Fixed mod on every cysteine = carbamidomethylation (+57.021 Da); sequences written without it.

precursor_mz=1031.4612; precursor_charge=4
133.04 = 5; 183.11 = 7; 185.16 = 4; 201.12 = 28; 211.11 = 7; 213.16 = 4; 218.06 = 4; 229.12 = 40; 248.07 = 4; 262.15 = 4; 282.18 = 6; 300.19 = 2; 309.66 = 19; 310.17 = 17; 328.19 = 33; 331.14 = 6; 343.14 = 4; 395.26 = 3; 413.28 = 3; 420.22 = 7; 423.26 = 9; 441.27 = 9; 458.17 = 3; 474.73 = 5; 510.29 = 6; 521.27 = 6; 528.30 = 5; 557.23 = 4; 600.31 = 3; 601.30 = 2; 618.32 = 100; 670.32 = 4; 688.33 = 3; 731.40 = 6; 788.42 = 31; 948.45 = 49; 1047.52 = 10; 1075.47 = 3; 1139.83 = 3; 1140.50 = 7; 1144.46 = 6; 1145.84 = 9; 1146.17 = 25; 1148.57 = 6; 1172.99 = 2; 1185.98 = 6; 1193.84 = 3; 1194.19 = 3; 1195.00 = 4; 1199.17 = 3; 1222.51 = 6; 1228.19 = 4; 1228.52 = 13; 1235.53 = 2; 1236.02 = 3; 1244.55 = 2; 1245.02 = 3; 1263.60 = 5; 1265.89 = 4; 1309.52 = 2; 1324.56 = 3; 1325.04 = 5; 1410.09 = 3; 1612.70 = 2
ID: EVVLSCPN(deam)GGSLTHTYTHIESCQCQDTVCGLPTGTSR [0.40]; alternatively EVVLSCPNGGSLTHTYTHIESCQ(deam)CQDTVCGLPTGTSR [0.25]; alternatively EVVLSCPNGGSLTHTYTHIESCQCQ(deam)DTVCGLPTGTSR [0.25]
Too few site-determining ions to place the modification firmly.
From protein: Mucin-2 (MUC2, Q02817)
Observed mass: 4121.816 Da
Fragment annotation (first sequence):
y6: 618.32
y9: 948.45
b2: 229.12
b3: 328.19
y8: 788.42
a2: 201.12
y31^3 isotope: 1146.17
y6^2: 309.66
b3-H2O: 310.17
y33^3 isotope: 1228.52
y10: 1047.52
y31^3: 1145.84
b4-H2O: 423.26
b4: 441.27
y4: 420.22
b2-H2O: 211.11
y11: 1148.57
y7: 731.40
b5-H2O: 510.29
y5: 521.27
int. CGL: 331.14
y12: 1263.60
b5: 528.30
imm. C(cam): 133.04
y9^2: 474.73
int. SC: 248.07
int. CG: 218.06
b6-H2O: 670.32
y33^3: 1228.19
y2: 262.15
int. VL: 213.16
y34^3: 1265.89
int. VL-CO: 185.16
b6: 688.33
a4: 413.28
y32^3: 1199.17
y6-H2O: 600.31
a3: 300.19

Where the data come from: Derived from Homo sapiens. Recorded for this sample: material: colorectal tissue, microdissected cells (FFPE); clinical group: normal mucosa. Digestion of the proteins employed trypsin. The method of fragmentation was HCD.